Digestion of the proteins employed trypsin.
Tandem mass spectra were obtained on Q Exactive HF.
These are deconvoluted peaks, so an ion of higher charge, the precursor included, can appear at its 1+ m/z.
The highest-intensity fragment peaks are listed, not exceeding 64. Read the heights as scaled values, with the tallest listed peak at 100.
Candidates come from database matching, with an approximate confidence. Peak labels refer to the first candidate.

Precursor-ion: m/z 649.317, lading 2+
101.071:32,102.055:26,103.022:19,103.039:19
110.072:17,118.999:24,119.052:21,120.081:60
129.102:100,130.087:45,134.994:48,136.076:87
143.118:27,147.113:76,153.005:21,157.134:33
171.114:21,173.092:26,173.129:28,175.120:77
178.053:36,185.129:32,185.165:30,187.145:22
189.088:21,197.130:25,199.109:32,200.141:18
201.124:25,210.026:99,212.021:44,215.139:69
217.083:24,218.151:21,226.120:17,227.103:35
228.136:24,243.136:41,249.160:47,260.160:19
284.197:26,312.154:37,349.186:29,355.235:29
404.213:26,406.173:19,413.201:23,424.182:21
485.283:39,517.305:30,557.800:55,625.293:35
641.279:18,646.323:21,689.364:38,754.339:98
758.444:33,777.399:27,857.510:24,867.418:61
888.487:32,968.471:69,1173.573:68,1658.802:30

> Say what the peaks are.
175.120 (y1) | 349.186 (y3) | 625.293 (y5) | 754.339 (y6) | 867.418 (y7) | 968.471 (y8) | 217.083 (b2) | 312.154 (b3-H2O) | 413.201 (b4-H2O) | 189.088 (a2) | 102.055 (imm(E)) | 120.081 (imm(F))

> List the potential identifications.
DTLTLEEFSSR - 99%

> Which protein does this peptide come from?
Peroxisomal biogenesis factor 3 (PEX3, P28795, Saccharomyces cerevisiae), residues 260 to 270.

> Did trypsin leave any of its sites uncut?
No missed cleavages.